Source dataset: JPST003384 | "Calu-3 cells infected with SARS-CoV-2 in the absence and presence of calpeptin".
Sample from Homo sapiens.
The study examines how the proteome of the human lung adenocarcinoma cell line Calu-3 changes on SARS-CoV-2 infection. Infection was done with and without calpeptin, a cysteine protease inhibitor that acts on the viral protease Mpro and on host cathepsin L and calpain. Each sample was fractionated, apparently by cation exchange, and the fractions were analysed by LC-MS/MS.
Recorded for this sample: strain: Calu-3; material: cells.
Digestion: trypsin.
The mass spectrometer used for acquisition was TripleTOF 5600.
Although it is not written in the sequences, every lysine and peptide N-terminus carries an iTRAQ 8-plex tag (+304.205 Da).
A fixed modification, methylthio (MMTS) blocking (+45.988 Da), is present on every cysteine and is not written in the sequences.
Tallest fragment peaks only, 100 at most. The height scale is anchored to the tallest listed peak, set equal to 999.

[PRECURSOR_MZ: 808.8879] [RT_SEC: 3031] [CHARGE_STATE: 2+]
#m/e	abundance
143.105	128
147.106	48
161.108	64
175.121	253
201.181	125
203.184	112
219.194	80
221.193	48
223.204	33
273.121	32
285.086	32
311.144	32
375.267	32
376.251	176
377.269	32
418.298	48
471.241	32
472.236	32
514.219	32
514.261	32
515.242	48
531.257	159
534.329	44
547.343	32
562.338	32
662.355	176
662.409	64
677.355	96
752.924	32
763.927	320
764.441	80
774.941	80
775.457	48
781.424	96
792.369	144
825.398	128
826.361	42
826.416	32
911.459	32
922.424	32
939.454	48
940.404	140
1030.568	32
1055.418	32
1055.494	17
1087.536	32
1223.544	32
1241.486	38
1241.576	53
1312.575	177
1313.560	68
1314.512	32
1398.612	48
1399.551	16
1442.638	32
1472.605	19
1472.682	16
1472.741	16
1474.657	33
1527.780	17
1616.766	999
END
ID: AWDDFFPGSDR
Reliability: 99%
Competing matches: -
Elemental formula: C67[13C]7H101N18[15N]O22; Calculated mass: 1615.7574 Da; Precursor mass error: +2.4 ppm; Bond coverage: 7 of 10; Protein: PRA1 family protein 3 (ARL6IP5, O75915); Protein positions: 10-20; Observed mass: 1615.761 Da
Fragment matches: 175.12 [y1], 273.12 [y2-17], 376.25 [b1], 514.22 [y5-17], 531.26 [y5], 534.33 [a2], 562.34 [b2], 677.36 [b3], 792.37 [b4], 825.40 [y7], 911.46 [a5], 922.42 [y8-18], 939.45 [b5], 940.40 [y8], 1442.64 [b10], 1616.77 [parent]